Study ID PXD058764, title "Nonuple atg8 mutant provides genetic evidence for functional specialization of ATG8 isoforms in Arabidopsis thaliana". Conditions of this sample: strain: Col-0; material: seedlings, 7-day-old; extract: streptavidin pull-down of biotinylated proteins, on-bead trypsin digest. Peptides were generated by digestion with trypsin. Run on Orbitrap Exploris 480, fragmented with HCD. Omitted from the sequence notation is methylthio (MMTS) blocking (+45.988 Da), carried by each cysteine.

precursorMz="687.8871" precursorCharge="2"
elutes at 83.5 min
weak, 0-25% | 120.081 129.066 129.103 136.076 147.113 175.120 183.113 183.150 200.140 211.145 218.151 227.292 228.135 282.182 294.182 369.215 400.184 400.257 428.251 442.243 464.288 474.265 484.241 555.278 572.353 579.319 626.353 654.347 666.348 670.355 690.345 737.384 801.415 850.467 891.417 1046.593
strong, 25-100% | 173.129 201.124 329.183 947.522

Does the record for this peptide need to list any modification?
No modification to report.

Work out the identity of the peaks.
y1 147.113, y2 294.182, y4 464.288, y5 579.319, y6 666.348, y7 737.384, y8 850.467, y9 947.522, y9(2+) 474.265, y10 1046.593, b2 201.124, b3 329.183, b4 428.251, y1-H2O 129.103, b2-H2O 183.113, a2 173.129, a4 400.257, int. PI-CO 183.150, int. QV-CO 200.140, int. PI 211.145, int. QV 228.135, int. PIA 282.182, int. PIAS 369.215, int. PIASD 484.241, int. PIASDA 555.278, Imm-F 120.081

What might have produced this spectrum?
SLQVPIASDAVFK - very high, 99%

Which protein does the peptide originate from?
Inosine-5'-monophosphate dehydrogenase 2 (At1g16350, Q9SA34), residues 99 to 111.

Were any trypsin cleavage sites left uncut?
Zero.

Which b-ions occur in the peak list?
b2, b3 and b4.

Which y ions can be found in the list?
y1, y2, y4, y5, y6, y7, y8, y9 and y10.